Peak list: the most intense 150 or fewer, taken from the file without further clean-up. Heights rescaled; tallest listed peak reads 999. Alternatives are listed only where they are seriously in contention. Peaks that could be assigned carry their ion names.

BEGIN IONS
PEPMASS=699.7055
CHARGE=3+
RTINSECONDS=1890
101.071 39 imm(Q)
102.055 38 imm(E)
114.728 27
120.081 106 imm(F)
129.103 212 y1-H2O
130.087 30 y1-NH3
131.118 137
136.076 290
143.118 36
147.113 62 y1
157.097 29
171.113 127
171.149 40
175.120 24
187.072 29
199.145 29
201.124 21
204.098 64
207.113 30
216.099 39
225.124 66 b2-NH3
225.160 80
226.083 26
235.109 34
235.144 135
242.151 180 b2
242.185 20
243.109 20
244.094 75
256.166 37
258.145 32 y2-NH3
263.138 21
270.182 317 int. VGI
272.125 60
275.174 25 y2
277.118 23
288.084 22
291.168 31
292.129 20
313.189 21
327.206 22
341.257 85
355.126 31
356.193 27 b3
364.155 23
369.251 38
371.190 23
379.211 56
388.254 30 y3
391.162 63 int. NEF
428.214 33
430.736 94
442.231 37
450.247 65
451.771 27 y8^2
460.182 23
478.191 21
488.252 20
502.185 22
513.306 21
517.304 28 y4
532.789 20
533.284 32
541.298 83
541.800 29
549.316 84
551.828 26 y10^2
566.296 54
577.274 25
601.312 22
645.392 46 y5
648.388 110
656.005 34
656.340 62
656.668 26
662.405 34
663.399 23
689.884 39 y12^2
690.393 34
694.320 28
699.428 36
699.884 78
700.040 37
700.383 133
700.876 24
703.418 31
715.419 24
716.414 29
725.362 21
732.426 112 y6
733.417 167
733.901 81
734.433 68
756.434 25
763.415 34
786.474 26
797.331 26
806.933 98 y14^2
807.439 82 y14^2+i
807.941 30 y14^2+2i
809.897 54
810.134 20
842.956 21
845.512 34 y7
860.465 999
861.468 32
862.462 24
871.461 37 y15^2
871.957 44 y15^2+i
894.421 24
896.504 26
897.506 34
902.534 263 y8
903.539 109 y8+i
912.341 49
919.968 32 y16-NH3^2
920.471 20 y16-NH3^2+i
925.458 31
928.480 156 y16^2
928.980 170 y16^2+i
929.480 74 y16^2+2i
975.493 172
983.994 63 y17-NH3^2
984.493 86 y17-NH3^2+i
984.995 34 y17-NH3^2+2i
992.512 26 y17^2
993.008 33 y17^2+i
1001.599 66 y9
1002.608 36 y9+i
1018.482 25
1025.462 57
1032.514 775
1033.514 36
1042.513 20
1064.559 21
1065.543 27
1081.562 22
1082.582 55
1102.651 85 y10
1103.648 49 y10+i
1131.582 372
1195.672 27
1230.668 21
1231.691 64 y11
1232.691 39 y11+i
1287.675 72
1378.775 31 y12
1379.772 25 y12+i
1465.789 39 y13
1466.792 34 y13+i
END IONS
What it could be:
#1 IQNEFSFETVGISKELQK, confident
Monoisotopic mass: 2096.0790 Da
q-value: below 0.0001
Taxon: Methanococcus maripaludis
Observed mass: 2096.095 Da
Order not shown by the fragments: none

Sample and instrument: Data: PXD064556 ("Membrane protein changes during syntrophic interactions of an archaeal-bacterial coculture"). Organisms in this study: Nitratidesulfovibrio vulgaris str. Hildenborough and Methanococcus maripaludis S2. The peptides result from digestion with trypsin. Instrument: Orbitrap Exploris 480, HCD.